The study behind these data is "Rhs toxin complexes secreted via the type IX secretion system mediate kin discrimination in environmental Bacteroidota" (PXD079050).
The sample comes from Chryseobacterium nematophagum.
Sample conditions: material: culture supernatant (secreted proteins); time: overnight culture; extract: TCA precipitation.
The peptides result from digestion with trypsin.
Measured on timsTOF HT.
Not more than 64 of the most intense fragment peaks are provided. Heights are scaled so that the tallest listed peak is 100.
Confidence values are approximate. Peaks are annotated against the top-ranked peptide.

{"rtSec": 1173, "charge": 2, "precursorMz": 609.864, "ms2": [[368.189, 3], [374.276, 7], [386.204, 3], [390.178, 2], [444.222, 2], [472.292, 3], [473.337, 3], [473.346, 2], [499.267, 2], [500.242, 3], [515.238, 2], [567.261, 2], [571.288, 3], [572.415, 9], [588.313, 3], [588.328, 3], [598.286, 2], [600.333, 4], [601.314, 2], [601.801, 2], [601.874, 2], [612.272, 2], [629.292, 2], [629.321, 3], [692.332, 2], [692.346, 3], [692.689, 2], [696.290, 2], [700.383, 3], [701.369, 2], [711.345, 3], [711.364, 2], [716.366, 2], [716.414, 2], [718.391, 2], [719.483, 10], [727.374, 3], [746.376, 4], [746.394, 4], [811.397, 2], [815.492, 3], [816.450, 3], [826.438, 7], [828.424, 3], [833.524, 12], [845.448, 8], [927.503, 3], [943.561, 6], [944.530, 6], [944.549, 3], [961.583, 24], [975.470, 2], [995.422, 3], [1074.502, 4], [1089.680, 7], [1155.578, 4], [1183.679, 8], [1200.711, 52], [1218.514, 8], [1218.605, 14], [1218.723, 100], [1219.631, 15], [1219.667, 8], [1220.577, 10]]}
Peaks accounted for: 368.189 -> b3-H2O; 374.276 -> y3; 386.204 -> b3; 390.178 -> QNF internal; 473.346 -> y4; 500.242 -> b4; 572.415 -> y5; 718.391 -> a6; 719.483 -> y6; 746.376 -> b6; 828.424 -> b7-NH3; 833.524 -> y7; 845.448 -> b7; 927.503 -> b8-NH3; 944.530 -> b8; 944.549 -> y8-NH3; 961.583 -> y8; 1089.680 -> y9; 1218.723 -> p
Rank 1: EKQNFVVVKK [high]
Chemical formula: C56H95N15O15
Bond coverage: 8 of 9
Protein match: Type IV secretion system putative lipoprotein virB7 (bamD, A0A3M7TCI3)
Location: 259-268